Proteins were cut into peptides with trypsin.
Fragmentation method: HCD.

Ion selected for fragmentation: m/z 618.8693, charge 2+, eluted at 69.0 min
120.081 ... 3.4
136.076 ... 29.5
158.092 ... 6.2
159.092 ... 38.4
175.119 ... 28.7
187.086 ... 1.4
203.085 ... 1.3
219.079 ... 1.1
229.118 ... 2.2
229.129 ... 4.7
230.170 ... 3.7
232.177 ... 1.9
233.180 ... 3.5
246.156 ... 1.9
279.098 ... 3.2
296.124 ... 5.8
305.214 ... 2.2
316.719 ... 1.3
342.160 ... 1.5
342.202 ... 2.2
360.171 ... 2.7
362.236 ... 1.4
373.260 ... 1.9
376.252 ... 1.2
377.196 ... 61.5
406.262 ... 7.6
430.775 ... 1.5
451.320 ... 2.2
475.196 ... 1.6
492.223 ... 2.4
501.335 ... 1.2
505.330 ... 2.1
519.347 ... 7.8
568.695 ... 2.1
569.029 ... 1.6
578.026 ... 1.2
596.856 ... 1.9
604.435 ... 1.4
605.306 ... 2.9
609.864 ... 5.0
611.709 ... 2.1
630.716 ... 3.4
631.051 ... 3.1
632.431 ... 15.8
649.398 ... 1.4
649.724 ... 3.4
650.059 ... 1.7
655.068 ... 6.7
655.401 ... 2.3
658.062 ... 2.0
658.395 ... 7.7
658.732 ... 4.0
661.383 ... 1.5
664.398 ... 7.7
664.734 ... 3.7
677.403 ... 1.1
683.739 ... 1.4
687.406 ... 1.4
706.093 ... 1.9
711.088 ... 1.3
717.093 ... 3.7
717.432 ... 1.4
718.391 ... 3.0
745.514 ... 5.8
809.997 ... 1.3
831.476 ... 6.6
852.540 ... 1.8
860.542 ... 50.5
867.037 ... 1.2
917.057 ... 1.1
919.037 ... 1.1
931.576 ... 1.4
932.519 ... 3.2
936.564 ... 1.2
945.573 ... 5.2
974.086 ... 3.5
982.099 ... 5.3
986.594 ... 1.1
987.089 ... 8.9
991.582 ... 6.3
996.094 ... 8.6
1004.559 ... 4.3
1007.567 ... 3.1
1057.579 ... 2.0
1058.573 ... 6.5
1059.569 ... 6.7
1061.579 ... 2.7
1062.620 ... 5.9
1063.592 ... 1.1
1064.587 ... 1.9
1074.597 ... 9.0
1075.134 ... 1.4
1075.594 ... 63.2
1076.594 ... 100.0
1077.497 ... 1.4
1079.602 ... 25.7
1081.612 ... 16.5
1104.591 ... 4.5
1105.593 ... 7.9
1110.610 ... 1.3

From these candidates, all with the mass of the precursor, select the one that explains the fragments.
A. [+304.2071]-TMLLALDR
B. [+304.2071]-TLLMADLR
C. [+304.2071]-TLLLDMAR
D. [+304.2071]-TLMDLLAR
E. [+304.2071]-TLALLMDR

Final answer: C, [+304.2071]-TLLLDMAR. Ion types: b and y; matched: 4 for A, 8 for B, 14 for C, 8 for D and 6 for E.

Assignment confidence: very high
Peak identities: 377.196 y3; 860.542 b5; 175.119 y1; 632.431 b3; 519.347 b2; 406.262 b1; 831.476 y7; 991.582 b6; 158.092 y1-NH3; 1062.620 b7; 745.514 b4; 609.864 parent-H2O++; 229.129 y2-NH3; 718.391 y6; 605.306 y5; 360.171 y3-NH3; 492.223 y4; 305.214 whole tag; 342.202 internal LLD; 246.156 y2; 475.196 y4-NH3; 604.435 a3; 501.335 b2-H2O